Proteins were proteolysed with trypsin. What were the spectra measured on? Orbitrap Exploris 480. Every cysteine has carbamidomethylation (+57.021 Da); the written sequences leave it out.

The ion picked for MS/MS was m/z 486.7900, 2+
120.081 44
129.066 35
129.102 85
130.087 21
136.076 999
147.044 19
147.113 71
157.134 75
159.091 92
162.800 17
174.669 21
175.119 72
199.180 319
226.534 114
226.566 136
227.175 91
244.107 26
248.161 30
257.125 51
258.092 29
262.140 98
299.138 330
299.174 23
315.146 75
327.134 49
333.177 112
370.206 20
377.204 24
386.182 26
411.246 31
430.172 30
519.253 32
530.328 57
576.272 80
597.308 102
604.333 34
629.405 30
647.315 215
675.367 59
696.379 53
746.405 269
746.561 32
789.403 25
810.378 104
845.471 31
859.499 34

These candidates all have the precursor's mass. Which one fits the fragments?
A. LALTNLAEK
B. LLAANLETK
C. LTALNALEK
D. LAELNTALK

B. How many b and y ions does each candidate match? 3 for A, 8 for B, 2 for C and 2 for D.

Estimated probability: 99%
Assignments: y1 (147.113), y2 (248.161), y3 (377.204), y5 (604.333), y6 (675.367), y7 (746.405), y8 (859.499), b2 (227.175), y1-H2O (129.102), y1-NH3 (130.087), a2 (199.180), internal AAN (257.125), internal ANL (299.174), internal LAAN (370.206)
Likely interfering peptide: YYAGWADK, 2+, precursor 487.22. Ions: y2 (262.140), b2 (327.134), y3 (333.177), y4 (519.253), y6 (647.315), y7 (810.378)